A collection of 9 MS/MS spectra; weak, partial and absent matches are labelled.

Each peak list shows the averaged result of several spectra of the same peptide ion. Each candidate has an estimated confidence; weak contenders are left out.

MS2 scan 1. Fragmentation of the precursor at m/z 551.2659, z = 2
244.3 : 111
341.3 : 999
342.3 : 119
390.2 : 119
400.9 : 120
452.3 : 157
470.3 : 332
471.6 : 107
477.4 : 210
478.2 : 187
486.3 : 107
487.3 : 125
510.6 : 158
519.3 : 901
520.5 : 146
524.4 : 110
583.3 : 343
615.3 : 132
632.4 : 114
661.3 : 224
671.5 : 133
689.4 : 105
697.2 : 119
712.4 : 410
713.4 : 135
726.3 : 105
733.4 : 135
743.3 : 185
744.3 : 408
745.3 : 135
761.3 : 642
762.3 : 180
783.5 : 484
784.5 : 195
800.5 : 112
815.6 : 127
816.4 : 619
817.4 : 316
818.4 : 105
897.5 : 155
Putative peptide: M(+15.99)GNAEIEPPK
Probability correct: 99%
Chemical formula: C46H76N12O17S
Matched intensity: 65%
Annotated peaks:
  244.3 y2
  341.3 y3
  470.3 y4
  583.3 y5
  712.4 y6
  783.5 y7
  897.5 y8
  390.2 b4
  519.3 b5
  632.4 b6
  761.3 b7
  452.3 y4-H2O
  615.3 b6-NH3
  743.3 b7-H2O
  744.3 b7-NH3
  733.4 a7
  713.4 y6 isotope
  745.3 b7-NH3 isotope
  762.3 b7 isotope
  784.5 y7 isotope

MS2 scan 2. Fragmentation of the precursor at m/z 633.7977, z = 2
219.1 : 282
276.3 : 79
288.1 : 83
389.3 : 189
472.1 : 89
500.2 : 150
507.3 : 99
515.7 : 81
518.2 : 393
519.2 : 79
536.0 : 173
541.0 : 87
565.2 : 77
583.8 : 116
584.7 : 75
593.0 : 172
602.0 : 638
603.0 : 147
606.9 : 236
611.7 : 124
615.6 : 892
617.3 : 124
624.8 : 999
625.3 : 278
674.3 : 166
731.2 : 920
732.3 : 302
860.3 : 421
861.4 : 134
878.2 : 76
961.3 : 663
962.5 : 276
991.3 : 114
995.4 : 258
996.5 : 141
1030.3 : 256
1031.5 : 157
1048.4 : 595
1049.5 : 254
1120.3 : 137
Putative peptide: M(+15.99)ASTEGGVEIEK
Probability correct: 99%
Chemical formula: C51H87N13O22S
Matched intensity: 67%
Annotated peaks:
  276.3 y2
  389.3 y3
  518.2 y4
  617.3 y5
  674.3 y6
  731.2 y7
  860.3 y8
  961.3 y9
  1048.4 y10
  219.1 b2
  536.0 b5
  593.0 b6
  878.2 b9
  991.3 b10
  1120.3 b11
  500.2 y4-H2O
  1030.3 y10-H2O
  515.7 y10-H2O^2+
  288.1 b3-H2O
  565.2 a6
  624.8 p-H2O^2+
  519.2 y4 isotope
  732.3 y7 isotope
  861.4 y8 isotope
  1031.5 y10-H2O isotope
  1049.5 y10 isotope

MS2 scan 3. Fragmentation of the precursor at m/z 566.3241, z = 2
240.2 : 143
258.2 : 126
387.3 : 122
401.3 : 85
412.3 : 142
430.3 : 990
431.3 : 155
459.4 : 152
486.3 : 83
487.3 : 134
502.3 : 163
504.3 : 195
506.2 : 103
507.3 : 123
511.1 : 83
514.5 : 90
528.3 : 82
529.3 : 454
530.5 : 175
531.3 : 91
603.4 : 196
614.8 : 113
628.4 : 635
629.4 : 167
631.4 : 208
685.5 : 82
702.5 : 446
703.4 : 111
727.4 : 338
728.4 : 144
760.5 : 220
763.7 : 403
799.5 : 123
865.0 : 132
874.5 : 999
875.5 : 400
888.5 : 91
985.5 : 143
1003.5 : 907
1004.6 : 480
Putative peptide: KEFVVVPGEK
Probability correct: 99%
Chemical formula: C53H86N12O15
Matched intensity: 79%
Annotated peaks:
  430.3 y4
  529.3 y5
  628.4 y6
  727.4 y7
  874.5 y8
  1003.5 y9
  502.3 y9^2+
  258.2 b2
  504.3 b4
  603.4 b5
  702.5 b6
  799.5 b7
  985.5 b9
  412.3 y4-H2O
  240.2 b2-H2O
  387.3 b3-H2O
  486.3 b4-H2O
  487.3 b4-NH3
  685.5 b6-NH3
  431.3 y4 isotope
  629.4 y6 isotope
  703.4 b6 isotope
  728.4 y7 isotope
  875.5 y8 isotope
  1004.6 y9 isotope

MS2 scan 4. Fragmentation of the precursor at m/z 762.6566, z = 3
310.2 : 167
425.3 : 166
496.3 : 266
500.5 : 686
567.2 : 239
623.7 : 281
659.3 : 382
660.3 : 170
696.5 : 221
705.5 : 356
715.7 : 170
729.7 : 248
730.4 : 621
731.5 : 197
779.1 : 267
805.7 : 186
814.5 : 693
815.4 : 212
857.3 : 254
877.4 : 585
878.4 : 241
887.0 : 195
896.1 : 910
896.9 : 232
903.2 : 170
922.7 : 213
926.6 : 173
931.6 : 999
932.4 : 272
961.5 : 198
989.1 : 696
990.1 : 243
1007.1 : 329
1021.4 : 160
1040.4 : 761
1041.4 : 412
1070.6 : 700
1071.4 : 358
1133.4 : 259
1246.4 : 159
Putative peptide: HNPEFTMM(+15.99)ELYM(+15.99)AYADYK
Probability correct: 80%
Close rivals: HNPEFTM(+15.99)MELYM(+15.99)AYADYK, 15%
The fragments leave the site open.
Annotated peaks, assuming the first:
  310.2 y2
  425.3 y3
  496.3 y4
  659.3 y5
  730.4 y6
  877.4 y7
  1040.4 y8
  715.7 y11^2+
  857.3 b7
  1133.4 b9
  567.2 b9^2+
  1246.4 b10
  623.7 b10^2+
  705.5 b11^2+
  779.1 b12^2+
  814.5 b13^2+
  896.1 b14^2+
  931.6 b15^2+
  989.1 b16^2+
  1070.6 b17^2+
  696.5 b11-H2O^2+
  887.0 b14-H2O^2+
  660.3 y5 isotope
  731.5 y6 isotope
  878.4 y7 isotope
  1041.4 y8 isotope

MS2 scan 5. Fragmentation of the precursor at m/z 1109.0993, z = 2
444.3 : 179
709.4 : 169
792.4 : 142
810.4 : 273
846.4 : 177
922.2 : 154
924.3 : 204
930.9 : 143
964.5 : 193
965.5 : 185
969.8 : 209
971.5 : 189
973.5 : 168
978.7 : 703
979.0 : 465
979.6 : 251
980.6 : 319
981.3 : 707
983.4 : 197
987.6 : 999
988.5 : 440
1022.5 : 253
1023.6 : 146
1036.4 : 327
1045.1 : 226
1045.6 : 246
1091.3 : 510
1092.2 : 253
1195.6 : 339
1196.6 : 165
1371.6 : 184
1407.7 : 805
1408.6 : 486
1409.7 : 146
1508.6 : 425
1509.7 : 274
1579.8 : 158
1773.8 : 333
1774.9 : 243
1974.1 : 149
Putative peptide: KEIGPLATPDVLHWTDSLPK
Probability correct: 99%
Chemical formula: C102H161N25O30
Matched intensity: 59%
Annotated peaks:
  444.3 y4
  846.4 y7
  983.4 y8
  1195.6 y10
  1407.7 y12
  1508.6 y13
  1579.8 y14
  924.3 y17^2+
  980.6 y18^2+
  1045.1 y19^2+
  709.4 b7
  810.4 b8
  1022.5 b10
  1371.6 b13
  1773.8 b16
  930.9 b17^2+
  1974.1 b18
  987.6 b18^2+
  971.5 y18-H2O^2+
  792.4 b8-H2O
  1023.6 b10 isotope
  1196.6 y10 isotope
  1408.6 y12 isotope
  1509.7 y13 isotope
  1774.9 b16 isotope

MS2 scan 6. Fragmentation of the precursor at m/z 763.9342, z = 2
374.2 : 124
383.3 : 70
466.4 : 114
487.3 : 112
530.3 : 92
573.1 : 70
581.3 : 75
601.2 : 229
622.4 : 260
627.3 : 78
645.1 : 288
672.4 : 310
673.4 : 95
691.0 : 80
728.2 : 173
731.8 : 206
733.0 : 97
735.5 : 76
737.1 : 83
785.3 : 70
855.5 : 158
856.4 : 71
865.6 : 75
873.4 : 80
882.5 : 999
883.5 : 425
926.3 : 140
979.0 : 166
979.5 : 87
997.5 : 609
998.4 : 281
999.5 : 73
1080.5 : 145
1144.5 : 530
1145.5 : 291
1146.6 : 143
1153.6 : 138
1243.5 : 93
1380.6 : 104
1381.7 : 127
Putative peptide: LGIVM(+15.99)DPIANINIK
Probability correct: 99%
Chemical formula: C68H119N17O20S
Matched intensity: 72%
Annotated peaks:
  374.2 y3
  487.3 y4
  601.2 y5
  672.4 y6
  785.3 y7
  882.5 y8
  997.5 y9
  1144.5 y10
  573.1 y10^2+
  1243.5 y11
  622.4 y11^2+
  383.3 b4
  530.3 b5
  855.5 b8
  1153.6 b11
  1380.6 b13
  865.6 y8-NH3
  979.5 y9-H2O
  627.3 b6-H2O
  673.4 y6 isotope
  856.4 b8 isotope
  883.5 y8 isotope
  998.4 y9 isotope
  1145.5 y10 isotope

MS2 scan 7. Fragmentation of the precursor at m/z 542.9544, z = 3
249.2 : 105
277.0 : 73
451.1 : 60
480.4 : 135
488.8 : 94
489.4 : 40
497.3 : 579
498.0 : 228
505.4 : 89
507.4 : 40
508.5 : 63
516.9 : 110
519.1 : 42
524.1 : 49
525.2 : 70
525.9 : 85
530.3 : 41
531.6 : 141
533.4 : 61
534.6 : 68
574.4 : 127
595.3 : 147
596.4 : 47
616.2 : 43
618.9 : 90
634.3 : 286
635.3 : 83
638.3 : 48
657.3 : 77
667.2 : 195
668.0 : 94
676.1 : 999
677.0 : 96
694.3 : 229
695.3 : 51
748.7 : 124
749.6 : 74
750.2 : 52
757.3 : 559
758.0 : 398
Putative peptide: IYNKDGNKVDLYGK
Probability correct: 99%
Chemical formula: C73H115N19O23
Matched intensity: 63%
Annotated peaks:
  480.4 y4
  595.3 y5
  694.3 y6
  497.3 y9^2+
  618.9 y11^2+
  676.1 y12^2+
  757.3 y13^2+
  505.4 y13^3+
  277.0 b2
  519.1 b4
  634.3 b5
  516.9 b9^2+
  574.4 b10^2+
  616.2 b5-H2O
  249.2 a2
  596.4 y5 isotope
  635.3 b5 isotope
  695.3 y6 isotope

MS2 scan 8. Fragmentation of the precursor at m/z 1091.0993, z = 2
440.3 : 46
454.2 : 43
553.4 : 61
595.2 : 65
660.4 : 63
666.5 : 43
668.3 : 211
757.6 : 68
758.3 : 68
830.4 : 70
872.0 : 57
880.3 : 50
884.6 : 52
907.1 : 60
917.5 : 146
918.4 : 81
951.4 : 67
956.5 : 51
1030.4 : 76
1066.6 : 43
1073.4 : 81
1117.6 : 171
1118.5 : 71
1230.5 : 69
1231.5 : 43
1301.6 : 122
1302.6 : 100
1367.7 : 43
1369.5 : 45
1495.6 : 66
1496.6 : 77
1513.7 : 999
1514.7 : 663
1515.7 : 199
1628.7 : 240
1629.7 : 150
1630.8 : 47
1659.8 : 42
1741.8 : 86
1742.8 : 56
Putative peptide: LGVVALDPDALSISGLHNYVK
Probability correct: 99%
Chemical formula: C99H161N25O30
Matched intensity: 83%
Annotated peaks:
  660.4 y5
  830.4 y7
  917.5 y8
  1030.4 y9
  1117.6 y10
  1230.5 y11
  1301.6 y12
  1513.7 y14
  757.6 y14^2+
  1628.7 y15
  1741.8 y16
  907.1 y17^2+
  956.5 y18^2+
  440.3 b5
  553.4 b6
  668.3 b7
  880.3 b9
  951.4 b10
  1495.6 y14-H2O
  1496.6 y14-NH3
  918.4 y8 isotope
  1118.5 y10 isotope
  1231.5 y11 isotope
  1302.6 y12 isotope
  1514.7 y14 isotope
  1629.7 y15 isotope
  1742.8 y16 isotope

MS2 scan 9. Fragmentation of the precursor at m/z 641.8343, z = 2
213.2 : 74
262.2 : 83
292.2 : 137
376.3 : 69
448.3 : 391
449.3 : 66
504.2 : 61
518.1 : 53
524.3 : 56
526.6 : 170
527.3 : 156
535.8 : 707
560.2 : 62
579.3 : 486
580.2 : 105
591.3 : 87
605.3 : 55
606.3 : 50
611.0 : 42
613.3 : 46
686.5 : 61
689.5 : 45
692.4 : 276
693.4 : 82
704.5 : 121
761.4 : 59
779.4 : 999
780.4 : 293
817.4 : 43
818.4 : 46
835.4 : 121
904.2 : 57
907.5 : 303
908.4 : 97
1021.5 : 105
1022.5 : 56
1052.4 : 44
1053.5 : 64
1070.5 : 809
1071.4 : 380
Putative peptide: LVYQSLMWSR
Probability correct: 99%
Chemical formula: C59H91N15O15S
Matched intensity: 86%
Annotated peaks:
  262.2 y2
  448.3 y3
  579.3 y4
  692.4 y5
  779.4 y6
  907.5 y7
  1070.5 y8
  535.8 y8^2+
  213.2 b2
  376.3 b3
  504.2 b4
  591.3 b5
  704.5 b6
  835.4 b7
  1021.5 b8
  761.4 y6-H2O
  1053.5 y8-NH3
  686.5 b6-H2O
  817.4 b7-H2O
  818.4 b7-NH3
  449.3 y3 isotope
  580.2 y4 isotope
  693.4 y5 isotope
  780.4 y6 isotope
  908.4 y7 isotope
  1022.5 b8 isotope
  1071.4 y8 isotope

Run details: The biological material was derived from Escherichia coli. The data were collected using CID fragmentation. MS2 resolution: low (0.5 m/z tolerance).